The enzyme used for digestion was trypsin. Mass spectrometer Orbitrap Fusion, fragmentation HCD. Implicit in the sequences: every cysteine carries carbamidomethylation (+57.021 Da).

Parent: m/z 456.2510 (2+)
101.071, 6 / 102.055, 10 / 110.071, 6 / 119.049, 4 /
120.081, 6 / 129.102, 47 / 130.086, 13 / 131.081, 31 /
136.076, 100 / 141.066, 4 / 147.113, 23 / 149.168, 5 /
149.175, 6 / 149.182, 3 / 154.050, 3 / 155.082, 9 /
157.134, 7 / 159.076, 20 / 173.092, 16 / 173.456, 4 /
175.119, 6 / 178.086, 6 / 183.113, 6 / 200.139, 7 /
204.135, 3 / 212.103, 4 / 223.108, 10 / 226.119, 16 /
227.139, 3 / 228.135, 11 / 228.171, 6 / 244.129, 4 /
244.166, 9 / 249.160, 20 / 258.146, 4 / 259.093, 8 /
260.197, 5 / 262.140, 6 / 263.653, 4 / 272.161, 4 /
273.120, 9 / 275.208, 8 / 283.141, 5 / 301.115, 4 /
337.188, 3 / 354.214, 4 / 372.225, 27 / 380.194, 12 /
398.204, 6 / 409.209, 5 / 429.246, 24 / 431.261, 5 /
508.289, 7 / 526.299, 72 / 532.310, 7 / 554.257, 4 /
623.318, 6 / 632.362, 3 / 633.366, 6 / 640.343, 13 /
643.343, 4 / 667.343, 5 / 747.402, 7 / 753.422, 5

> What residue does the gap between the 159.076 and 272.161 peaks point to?
The observed gap, 113.085, agrees with the residue mass of leucine or isoleucine (L/I), 113.084.

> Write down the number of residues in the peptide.
The peptide has 9 residues.

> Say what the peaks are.
147.11 -> y1, 372.23 -> y3, 429.25 -> y4, 526.30 -> y5, 263.65 -> y5^2, 640.34 -> y6, 753.42 -> y7, 159.08 -> b2, 272.16 -> b3, 129.10 -> y1-H2O, 130.09 -> y1-NH3, 258.15 -> y2-NH3, 354.21 -> y3-H2O, 623.32 -> y6-NH3, 141.07 -> b2-H2O, 131.08 -> a2, 244.17 -> a3, 283.14 -> internal GPQ, 380.19 -> internal PGPQ, 101.07 -> imm Q

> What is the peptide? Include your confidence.
SAINPGPQK
Probability: 0.99